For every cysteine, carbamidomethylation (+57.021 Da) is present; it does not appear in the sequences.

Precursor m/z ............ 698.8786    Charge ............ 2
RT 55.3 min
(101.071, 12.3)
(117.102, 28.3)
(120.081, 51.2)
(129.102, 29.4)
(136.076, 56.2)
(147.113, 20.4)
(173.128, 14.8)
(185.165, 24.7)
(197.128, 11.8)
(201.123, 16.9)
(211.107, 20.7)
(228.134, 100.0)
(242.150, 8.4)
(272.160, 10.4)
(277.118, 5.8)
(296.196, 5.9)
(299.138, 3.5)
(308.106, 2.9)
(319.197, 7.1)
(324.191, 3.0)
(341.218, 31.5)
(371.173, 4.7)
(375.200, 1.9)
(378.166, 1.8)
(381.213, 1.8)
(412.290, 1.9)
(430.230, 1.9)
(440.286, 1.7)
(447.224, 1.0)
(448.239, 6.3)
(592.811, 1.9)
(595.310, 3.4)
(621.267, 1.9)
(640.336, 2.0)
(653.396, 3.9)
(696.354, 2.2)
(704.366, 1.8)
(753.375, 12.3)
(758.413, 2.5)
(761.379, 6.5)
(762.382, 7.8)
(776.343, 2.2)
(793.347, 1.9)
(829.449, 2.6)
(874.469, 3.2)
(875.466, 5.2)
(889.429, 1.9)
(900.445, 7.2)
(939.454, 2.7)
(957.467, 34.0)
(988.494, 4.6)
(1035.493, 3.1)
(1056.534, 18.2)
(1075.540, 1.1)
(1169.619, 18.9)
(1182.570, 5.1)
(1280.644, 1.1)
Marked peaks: 147.113 is y1, 448.239 is y4, 595.310 is y5, 696.354 is y6, 753.375 is y7, 900.445 is y8, 957.467 is y9, 1056.534 is y10, 1169.619 is y11, 228.134 is b2, 341.218 is b3, 440.286 is b4, 129.102 is y1-H2O, 430.230 is y4-H2O, 939.454 is y9-H2O, 1280.644 is y12-NH3, 640.336 is y12-H2O²⁺, 211.107 is b2-NH3, 324.191 is b3-NH3, 412.290 is a4, 242.150 is internal QL, 101.071 is imm Q, 120.081 is imm F
Peptide call: VQLVGFGTFSVN(deam)K, probability 95%
Modifications: deamidation on N12
Calculated mass: 1395.7398 Da
Mass error: +2.0 ppm
Share of listed intensity explained: 60%
Bonds covered: 9 of 12
Measured neutral mass: 1395.743 Da
Order taken from the database: V1-Q2, S10-N12

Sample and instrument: Proteins were digested with trypsin. What were the spectra measured on? Q Exactive HF.